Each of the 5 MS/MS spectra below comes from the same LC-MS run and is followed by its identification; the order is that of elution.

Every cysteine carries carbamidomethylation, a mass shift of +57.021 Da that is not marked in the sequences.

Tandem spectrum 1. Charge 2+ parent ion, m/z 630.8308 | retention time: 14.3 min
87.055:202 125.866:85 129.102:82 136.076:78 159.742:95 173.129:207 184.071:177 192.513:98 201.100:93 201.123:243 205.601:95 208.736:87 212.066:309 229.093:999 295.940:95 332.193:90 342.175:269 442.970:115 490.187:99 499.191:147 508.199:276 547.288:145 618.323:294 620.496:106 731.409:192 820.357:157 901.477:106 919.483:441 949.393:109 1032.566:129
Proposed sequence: NNISTLATNGAGK (prob. 99%)
Formula: C51H89N17O20 | Bonds covered: 6 of 12 | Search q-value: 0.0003
Peak annotations: 87.055 = a1; 129.102 = y1-H2O; 173.129 = IS-CO internal; 201.100 = a2; 201.123 = IS internal; 212.066 = b2-NH3; 229.093 = b2; 332.193 = y4; 342.175 = b3; 547.288 = y6; 618.323 = y7; 731.409 = y8; 901.477 = y10-H2O; 919.483 = y10; 1032.566 = y11

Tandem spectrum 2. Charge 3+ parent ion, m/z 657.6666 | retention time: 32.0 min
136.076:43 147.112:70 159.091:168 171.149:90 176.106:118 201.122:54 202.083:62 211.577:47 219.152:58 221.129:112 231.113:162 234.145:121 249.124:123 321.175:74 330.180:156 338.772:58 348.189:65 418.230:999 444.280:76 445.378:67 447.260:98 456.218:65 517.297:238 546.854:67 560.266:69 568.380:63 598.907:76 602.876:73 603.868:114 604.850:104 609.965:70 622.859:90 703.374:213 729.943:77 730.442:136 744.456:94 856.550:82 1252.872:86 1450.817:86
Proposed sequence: FTVVFDTGSSNLWVPSSK (prob. 99%)
Formula: C91H135N21O28 | Bonds covered: 9 of 17 | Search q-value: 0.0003
Peak annotations: 147.112 = y1; 159.091 = imm(W); 201.122 = TV internal; 202.083 = SN internal; 221.129 = a2; 231.113 = b2-H2O; 234.145 = y2; 249.124 = b2; 321.175 = y3; 330.180 = b3-H2O; 348.189 = b3; 418.230 = y4; 447.260 = b4; 517.297 = y5; 703.374 = y6

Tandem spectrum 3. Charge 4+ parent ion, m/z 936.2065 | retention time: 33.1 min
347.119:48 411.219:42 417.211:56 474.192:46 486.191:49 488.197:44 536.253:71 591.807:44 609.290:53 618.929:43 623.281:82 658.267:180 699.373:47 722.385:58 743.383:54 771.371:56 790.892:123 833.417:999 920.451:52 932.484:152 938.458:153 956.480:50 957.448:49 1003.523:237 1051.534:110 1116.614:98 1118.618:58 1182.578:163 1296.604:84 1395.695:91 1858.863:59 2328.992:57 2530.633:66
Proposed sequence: RYSTTITDLMNVNAM[Oxidation]GAPDVSSGDILAVPLSACASK (prob. 90%)
Formula: C157H261N43O56S3 | Bonds covered: 14 of 35 | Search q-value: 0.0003
Peak annotations: 347.119 = SSGD internal; 417.211 = y8^2; 536.253 = y5; 609.290 = b5; 623.281 = y6; 722.385 = b6; 790.892 = b14^2; 833.417 = y8; 920.451 = b8-H2O; 932.484 = y9; 938.458 = b8; 1003.523 = y10; 1051.534 = b9; 1116.614 = y11; 1182.578 = b10; 1296.604 = b11; 1395.695 = b12

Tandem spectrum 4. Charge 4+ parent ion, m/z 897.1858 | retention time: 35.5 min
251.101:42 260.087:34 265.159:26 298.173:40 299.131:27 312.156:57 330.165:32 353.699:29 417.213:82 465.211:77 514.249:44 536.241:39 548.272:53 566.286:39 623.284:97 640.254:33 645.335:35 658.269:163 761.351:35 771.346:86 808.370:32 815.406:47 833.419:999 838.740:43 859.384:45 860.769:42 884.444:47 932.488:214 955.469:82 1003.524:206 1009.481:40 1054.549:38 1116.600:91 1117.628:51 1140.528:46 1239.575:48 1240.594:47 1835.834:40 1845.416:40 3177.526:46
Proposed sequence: YSTTITDLMNVNAM[Oxidation]GAPDVSSGDILAVPLSACASK (prob. 85%); else another sequence or form (prob. 15%)
Formula: C151H249N39O55S3 | Bonds covered: 11 of 34 | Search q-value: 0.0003
Peak annotations: 251.101 = b2; 260.087 = SGD internal; 312.156 = PDV internal; 330.165 = ITD internal; 417.213 = y8^2; 465.211 = y4; 536.241 = y5; 548.272 = b5-H2O; 566.286 = b5; 623.284 = y6; 815.406 = y8-H2O; 833.419 = y8; 932.488 = y9; 1003.524 = y10; 1116.600 = y11; 1140.528 = b10; 1239.575 = b11

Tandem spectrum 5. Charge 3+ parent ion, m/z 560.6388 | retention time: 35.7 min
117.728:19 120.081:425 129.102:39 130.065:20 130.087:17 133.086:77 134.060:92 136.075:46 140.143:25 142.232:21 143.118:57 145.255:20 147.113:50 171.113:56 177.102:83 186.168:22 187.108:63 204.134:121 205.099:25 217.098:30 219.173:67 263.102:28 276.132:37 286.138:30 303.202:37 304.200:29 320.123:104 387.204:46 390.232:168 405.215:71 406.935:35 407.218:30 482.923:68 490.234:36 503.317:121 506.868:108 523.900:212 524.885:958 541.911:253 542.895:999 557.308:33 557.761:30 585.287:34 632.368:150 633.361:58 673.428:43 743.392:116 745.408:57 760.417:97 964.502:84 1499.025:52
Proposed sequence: FDGILGLGFQEISVGK (prob. 99%)
Formula: C78H122N18O23 | Bonds covered: 9 of 15 | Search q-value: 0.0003
Peak annotations: 120.081 = imm(F); 129.102 = y1-H2O; 130.087 = y1-NH3; 147.113 = y1; 187.108 = y2-NH3; 204.134 = y2; 263.102 = b2; 286.138 = DGI internal; 303.202 = y3; 320.123 = b3; 390.232 = y4; 503.317 = y5; 743.392 = y7-NH3; 760.417 = y7; 964.502 = y9

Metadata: Recorded for this sample: organism: Arabidopsis thaliana; strain: Columbia; material: native 2D gel piece of submerged culture medium; genotype: wild type; medium: B5 liquid medium with 1% sucrose; extract: in-gel Lys-C/trypsin digest; in-gel activity: highest active spot. Proteolytic enzyme: trypsin. MS instrument: Q Exactive | fragmentation: HCD.